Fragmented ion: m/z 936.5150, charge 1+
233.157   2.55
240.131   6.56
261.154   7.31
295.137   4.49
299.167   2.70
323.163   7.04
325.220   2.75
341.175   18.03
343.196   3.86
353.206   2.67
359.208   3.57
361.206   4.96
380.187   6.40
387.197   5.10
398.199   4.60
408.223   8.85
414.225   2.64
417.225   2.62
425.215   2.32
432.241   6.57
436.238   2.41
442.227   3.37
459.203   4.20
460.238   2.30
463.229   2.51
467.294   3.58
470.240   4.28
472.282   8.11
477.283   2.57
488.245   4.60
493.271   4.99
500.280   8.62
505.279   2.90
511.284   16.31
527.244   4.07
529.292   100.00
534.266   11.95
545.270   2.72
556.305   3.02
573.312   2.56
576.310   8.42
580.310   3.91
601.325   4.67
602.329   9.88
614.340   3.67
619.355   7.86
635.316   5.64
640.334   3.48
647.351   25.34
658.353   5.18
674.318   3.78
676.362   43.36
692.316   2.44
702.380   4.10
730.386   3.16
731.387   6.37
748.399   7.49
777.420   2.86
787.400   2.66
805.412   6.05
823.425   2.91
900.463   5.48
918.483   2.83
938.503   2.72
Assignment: IFFPAATGI
Certainty: high
Alternatives: n/a
Elemental formula: C47H69N9O11 | Error: -4.2 ppm | Matched intensity: 67% | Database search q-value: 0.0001 | Neutral mass: 935.508 Da | Order taken from the database: none
Fragment matches:
529.292,y6
676.362,y7
647.351,b6
341.175,int(PAAT)
511.284,y6-H2O
408.223,b3
576.310,b5
619.355,a6
748.399,b7
261.154,b2
432.241,y5
240.131,int(PAA)
805.412,b8
658.353,y7-H2O
387.197,int(FPAA)
361.206,y4
398.199,int(PAATG)
295.137,int(FF)
343.196,y4-H2O
730.386,b7-H2O
823.425,y8
505.279,b4
777.420,a8
918.483,parent-H2O
787.400,b8-H2O
414.225,y5-H2O
477.283,a4
233.157,a2
463.229,int(FFPA)

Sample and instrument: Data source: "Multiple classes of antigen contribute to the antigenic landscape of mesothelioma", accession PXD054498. The sample was sourced from Homo sapiens. Sample details: material: pleural effusion cells; clinical group: epithelioid malignant pleural mesothelioma; extract: HLA class I peptides (W6/32 immunoprecipitation). There was no protease digestion in this experiment. The spectra were recorded on Bruker Daltonics timsTOF series.